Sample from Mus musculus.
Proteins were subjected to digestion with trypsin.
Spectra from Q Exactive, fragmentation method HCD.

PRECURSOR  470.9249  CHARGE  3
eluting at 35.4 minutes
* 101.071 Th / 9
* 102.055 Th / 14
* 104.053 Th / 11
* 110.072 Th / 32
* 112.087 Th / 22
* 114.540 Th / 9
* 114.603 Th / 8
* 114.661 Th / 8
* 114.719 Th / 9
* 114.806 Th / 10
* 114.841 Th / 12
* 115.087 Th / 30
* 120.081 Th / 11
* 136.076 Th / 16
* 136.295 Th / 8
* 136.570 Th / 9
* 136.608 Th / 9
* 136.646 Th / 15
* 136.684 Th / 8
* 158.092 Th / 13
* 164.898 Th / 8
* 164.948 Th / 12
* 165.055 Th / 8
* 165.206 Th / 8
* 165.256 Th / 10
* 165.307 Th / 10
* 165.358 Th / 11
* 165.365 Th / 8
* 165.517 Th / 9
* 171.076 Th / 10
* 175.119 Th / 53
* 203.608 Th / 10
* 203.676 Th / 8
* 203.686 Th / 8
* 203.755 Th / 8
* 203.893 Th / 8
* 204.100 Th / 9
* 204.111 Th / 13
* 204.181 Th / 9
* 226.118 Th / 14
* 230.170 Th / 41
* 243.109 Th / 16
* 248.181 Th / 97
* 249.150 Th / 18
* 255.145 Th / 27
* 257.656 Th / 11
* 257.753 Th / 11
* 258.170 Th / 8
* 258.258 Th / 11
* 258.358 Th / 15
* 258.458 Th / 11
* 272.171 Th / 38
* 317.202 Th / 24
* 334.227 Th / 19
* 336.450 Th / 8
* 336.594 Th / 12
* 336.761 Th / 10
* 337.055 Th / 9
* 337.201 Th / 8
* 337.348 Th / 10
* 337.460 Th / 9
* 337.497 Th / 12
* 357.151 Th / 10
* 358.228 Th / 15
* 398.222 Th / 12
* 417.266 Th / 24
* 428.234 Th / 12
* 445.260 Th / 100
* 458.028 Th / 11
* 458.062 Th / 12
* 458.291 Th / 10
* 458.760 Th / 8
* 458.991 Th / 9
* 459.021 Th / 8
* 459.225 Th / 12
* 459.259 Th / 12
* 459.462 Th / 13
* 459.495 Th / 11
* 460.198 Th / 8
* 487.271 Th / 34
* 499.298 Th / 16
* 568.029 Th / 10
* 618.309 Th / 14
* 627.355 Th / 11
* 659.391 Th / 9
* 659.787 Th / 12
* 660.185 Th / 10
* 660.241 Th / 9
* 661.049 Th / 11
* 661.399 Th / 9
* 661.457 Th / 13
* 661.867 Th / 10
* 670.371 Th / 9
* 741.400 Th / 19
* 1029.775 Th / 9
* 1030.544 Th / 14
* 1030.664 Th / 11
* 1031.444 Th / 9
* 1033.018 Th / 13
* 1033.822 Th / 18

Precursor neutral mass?
1409.753 Da, where the mass equals 3 times (m/z − 1.00728).

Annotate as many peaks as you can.
175.119 y1 +R, 272.171 y2 +P, 499.298 y4 +NI, 627.355 y5 +Q, 741.400 y6 +N, 317.202 b1 +(tmt)-S, 445.260 b2 +Q, 670.371 b4 +PQ, 158.092 y1-NH3, 255.145 y2-NH3, 428.234 b2-NH3, 417.266 a2, 357.151 int. NQN, 101.071 imm Q, 112.087 imm R-NH3, 230.170 tag ion

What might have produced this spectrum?
(tmt)-SQPQNQNIPR, 99%

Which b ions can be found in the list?
b1, b2 and b4.

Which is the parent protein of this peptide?
Interferon-activable protein 204 (Ifi204, P0DOV2), residues 211 to 220 (other genes whose proteins hold it: 2).

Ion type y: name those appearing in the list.
y1, y2, y4, y5 and y6.

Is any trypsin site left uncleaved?
The peptide contains none.